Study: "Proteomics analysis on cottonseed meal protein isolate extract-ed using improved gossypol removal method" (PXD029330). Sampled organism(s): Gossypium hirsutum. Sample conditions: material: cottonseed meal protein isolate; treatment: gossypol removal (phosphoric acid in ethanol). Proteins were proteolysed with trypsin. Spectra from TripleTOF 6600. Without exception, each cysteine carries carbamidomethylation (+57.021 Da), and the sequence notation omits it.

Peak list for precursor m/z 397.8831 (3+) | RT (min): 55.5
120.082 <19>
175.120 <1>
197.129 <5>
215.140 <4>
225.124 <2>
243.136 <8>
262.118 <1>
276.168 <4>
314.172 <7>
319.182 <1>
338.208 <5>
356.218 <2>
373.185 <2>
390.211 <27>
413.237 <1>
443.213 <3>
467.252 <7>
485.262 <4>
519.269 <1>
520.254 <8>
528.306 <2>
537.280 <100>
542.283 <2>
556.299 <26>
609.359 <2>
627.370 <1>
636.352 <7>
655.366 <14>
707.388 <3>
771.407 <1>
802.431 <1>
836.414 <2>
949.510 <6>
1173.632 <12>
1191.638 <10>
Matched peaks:
* 120.082 = F immonium
* 175.120 = y(1)
* 215.140 = a(2)
* 225.124 = b(2)-H2O
* 243.136 = b(2)
* 262.118 = int(FN)
* 276.168 = y(2)
* 314.172 = int(LEA)
* 338.208 = b(3)-H2O
* 356.218 = b(3)
* 373.185 = y(3)-NH3
* 390.211 = y(3)
* 467.252 = b(4)-H2O
* 485.262 = b(4)
* 519.269 = y(4)-H2O
* 520.254 = y(4)-NH3
* 528.306 = a(5)
* 537.280 = y(4)
* 556.299 = b(5)
* 627.370 = a(6)
* 636.352 = y(5)
* 655.366 = b(6)
* 707.388 = y(6)
* 802.431 = b(7)
* 836.414 = y(7)
* 949.510 = y(8)
* 1191.638 = precursor
Interpretation: EILEAVFNTR
Reliability: 0.99
Mods: none; Monoisotopic mass: 1190.6295 Da; Precursor mass error: -1.7 ppm; Intensity explained: 91%; Order not shown by the fragments: E1-I2